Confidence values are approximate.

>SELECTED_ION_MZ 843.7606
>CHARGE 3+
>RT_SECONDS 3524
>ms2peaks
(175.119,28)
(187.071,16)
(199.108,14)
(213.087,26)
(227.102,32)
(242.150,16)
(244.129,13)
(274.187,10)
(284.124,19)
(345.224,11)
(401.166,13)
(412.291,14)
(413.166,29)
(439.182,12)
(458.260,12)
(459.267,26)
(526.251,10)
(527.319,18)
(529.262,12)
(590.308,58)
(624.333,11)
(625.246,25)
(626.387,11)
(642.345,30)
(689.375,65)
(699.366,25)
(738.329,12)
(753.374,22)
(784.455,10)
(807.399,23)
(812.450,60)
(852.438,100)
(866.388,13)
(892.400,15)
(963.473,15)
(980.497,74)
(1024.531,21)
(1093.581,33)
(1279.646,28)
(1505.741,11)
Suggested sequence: ADVDKIGIPDPEGELQYVMNAVR - firm, 99%
Modifications: none
Molecular formula: C110H177N29O37S
Calculated mass: 2528.2581 Da
Explained intensity: 90%
Backbone bonds with an ion: 17 of 22
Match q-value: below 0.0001
Species: Aliivibrio salmonicida
Marked peaks: 175.119: y1, 274.187: y2, 345.224: y3, 459.267: y4, 590.308: y5, 689.375: y6, 852.438: y7, 980.497: y8, 1093.581: y9, 1279.646: y11, 1505.741: y13, 753.374: y13++, 187.071: b2, 401.166: b4, 529.262: b5, 642.345: b6, 699.366: b7, 812.450: b8, 1024.531: b10, 963.473: y8-NH3, 624.333: b6-H2O, 784.455: a8, 199.108: internal-PE-CO, 213.087: internal-PD, 227.102: internal-PE, 242.150: internal-LQ, 244.129: internal-DK, 284.124: internal-PEG, 412.291: internal-KIGI, 413.166: internal-PEGE, 439.182: internal-PDPE, 526.251: internal-PEGEL, 625.246: internal-PDPEGE

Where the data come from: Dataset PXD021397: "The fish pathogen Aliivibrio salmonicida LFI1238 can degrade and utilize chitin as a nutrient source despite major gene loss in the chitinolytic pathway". The sample was obtained from Aliivibrio salmonicida LFI1238. The sample: strain: LFI1238; medium: minimal medium with 1% beta-chitin as sole carbon source; time: mid-exponential phase. Proteolysis: trypsin. Spectra were acquired by HCD fragmentation; the instrument was Q Exactive.